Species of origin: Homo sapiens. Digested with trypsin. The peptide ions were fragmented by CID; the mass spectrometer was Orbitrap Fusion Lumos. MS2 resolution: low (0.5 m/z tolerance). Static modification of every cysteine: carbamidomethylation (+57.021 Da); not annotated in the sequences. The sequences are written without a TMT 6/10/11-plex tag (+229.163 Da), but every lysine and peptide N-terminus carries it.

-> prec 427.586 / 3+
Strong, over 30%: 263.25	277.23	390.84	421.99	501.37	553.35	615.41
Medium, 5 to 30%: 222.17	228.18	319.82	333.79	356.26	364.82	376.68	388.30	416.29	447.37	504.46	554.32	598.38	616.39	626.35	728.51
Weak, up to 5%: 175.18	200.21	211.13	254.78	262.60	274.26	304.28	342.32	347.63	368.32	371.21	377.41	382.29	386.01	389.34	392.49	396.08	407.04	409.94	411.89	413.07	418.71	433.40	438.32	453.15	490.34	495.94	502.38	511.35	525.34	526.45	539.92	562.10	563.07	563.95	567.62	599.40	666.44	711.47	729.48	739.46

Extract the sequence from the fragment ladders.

Precursor neutral mass is 1279.736 Da (m/z 427.586, charge state 3+).

Starting from water plus a proton (19.018), the y series reads from the C-terminus:
y1 175.18: +156.16 = R
y2 274.26: +99.08 = V
y3 388.30: +114.04 = N
y4 501.37: +113.07 = L/I
y5 615.41: +114.04 = N
y6 728.51: +113.10 = L/I
Step from the last y ion to MH+: 552.23 = a gap that fits C(+57.02) + Y, or H + W, after taking off the terminal +229.16 (order open)

The b series is read from the N-terminus and starts from a proton (1.007):
b1 416.29: +415.28 = W with the terminal +229.16
b2 553.35: +137.06 = H
b3 666.44: +113.09 = L/I

Matched peptide: WHLNLNVR. Calculated mass: 1279.735 Da. The steps do not tell L from I, so the letters chosen there are not shown by the ladders.

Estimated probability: 99%
Peak identities: y1 175.18, y2 274.26, y3 388.30, y4 501.37, y5 615.41, y6 728.51, y6^2 364.82, y7^2 433.40, b1 416.29, b2 553.35, b2^2 277.23, b3 666.44, b3^2 333.79, b4^2 390.84, b5^2 447.37, b6^2 504.46, y5-NH3 598.38, y6-NH3 711.47, a2 525.34, precursor-H2O^3 421.99, y3 isotope 389.34, y4 isotope 502.38, b2 isotope 554.32, y5-NH3 isotope 599.40, y5 isotope 616.39, y6 isotope 729.48